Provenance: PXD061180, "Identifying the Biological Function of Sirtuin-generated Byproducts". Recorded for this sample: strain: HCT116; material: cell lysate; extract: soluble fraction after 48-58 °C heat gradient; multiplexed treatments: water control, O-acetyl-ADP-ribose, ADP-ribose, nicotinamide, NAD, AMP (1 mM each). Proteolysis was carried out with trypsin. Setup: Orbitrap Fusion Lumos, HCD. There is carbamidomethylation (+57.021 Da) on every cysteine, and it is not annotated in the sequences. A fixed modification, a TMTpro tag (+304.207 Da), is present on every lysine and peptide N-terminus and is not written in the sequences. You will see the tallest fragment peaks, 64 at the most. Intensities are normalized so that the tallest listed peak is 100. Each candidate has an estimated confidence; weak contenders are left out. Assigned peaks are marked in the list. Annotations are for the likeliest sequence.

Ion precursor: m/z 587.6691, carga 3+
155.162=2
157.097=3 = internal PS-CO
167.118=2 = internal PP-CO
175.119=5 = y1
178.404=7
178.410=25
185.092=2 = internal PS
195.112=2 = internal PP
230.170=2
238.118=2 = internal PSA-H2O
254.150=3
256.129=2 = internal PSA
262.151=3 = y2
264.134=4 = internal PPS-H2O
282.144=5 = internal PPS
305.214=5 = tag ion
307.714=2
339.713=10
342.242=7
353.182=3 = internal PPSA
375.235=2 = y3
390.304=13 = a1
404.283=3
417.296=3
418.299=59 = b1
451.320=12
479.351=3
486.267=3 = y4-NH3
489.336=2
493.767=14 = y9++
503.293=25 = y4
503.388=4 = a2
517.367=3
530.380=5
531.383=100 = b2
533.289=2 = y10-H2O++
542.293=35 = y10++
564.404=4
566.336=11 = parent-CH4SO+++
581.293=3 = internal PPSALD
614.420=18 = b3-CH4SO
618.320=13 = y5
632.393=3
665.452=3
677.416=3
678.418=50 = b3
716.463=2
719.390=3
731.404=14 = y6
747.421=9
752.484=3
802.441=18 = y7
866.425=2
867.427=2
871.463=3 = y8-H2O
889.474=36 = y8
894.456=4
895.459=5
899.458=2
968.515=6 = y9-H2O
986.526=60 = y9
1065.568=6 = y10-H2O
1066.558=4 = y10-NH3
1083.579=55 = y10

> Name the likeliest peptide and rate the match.
IIM[Oxidation]PPSALDQLSR (very high)

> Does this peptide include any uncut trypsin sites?
None present.

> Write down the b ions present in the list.
b1, b2 and b3.

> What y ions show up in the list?
y1, y2, y3, y4, y5, y6, y7, y8, y9 and y10.